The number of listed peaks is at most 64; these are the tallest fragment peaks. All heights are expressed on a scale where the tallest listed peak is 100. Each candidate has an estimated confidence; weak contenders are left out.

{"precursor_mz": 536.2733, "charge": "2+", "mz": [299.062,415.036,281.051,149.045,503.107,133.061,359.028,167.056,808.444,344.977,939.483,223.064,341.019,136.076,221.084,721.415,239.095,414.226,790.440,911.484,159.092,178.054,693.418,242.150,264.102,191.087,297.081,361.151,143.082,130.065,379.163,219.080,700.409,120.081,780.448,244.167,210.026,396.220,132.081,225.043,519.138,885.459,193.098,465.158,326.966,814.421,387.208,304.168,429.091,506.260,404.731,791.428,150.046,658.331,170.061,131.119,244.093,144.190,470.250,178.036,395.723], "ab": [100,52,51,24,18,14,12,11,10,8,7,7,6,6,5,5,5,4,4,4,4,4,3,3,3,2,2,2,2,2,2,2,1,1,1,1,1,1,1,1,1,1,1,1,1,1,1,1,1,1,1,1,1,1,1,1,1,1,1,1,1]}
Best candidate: WARPPISMN
Match confidence: good, 85%
Alternative assignments: something unlisted - speculative, 15%
Formula: C48H74N14O12S; Calculated monoisotopic mass: 1070.5331 Da; Precursor error: -1.0 ppm; Explained intensity: 16%; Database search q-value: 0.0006; Protein's organism: Homo sapiens; Measured neutral mass: 1070.532 Da; Order taken from the database: P4-I6
What each peak is:
133.06  y1
159.09  imm W
264.10  y2
395.72  b7-18^2
396.22  b3-18
404.73  b7^2
414.23  b3
470.25  b8^2
658.33  y6
693.42  a6
721.42  b6
780.45  a7
790.44  b7-18
791.43  b7-17
808.44  b7
814.42  y7
885.46  y8
939.48  b8

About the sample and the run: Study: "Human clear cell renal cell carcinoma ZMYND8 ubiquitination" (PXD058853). The analysed material came from Homo sapiens. 293T cells expressing HA- or Flag-tagged ZMYND8, ubiquitin and SPOP; anti-HA/anti-Flag agarose pull-down, SDS elution, trypsin digestion; EASY-nLC 1200 reversed-phase nanoLC, Orbitrap Exploris 480, HCD MS/MS, data-dependent acquisition. Sample details: strain: HEK293T; material: cell lysate immunoprecipitate; genotype: overexpression of tagged ZMYND8, ubiquitin and SPOP. Enzyme: trypsin. Multiply charged fragments may be listed at their singly charged m/z, since the data were charge-deconvoluted.